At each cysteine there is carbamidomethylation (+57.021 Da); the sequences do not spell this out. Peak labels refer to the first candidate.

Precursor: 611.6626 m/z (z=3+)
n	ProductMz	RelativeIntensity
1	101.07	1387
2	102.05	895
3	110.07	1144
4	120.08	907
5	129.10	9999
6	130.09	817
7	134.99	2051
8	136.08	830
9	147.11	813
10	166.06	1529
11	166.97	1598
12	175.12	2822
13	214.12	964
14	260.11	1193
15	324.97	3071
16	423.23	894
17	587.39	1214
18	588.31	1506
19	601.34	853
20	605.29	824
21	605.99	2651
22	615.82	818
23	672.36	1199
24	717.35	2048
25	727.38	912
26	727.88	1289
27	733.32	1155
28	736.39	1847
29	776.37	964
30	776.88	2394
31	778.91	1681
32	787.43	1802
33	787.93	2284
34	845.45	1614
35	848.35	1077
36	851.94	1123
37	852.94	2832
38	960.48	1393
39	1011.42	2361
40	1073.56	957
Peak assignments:
175.12: y1
588.31: y5
717.35: y6
845.45: y7
423.23: y7²⁺
960.48: y8
1073.56: y9
601.34: y10²⁺
787.43: y13²⁺
852.94: y14²⁺
778.91: y13-NH3²⁺
605.99: p-NH3³⁺
101.07: immonium Q
102.05: immonium E
787.93: y13²⁺ isotope
Peptide call: KMQMLKLDKENAIDR
Confidence in the match: tentative, 50%
Competing matches: KMQMLKLDKENALDR - tentative, 50%
The I/L forms fit the peaks equally well.

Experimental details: Sample from Homo sapiens. Sample conditions: run type: fraction series; material: ureter tissue; clinical group: healthy; extract: whole tissue protein extract, OFFGel isoelectric focusing prefractionation, tryptic digest; method: Q Exactive, 120 min reversed-phase gradient, DDA; fraction: OFFGel fraction 2. The proteins had been digested by trypsin. Ions fragmented via HCD.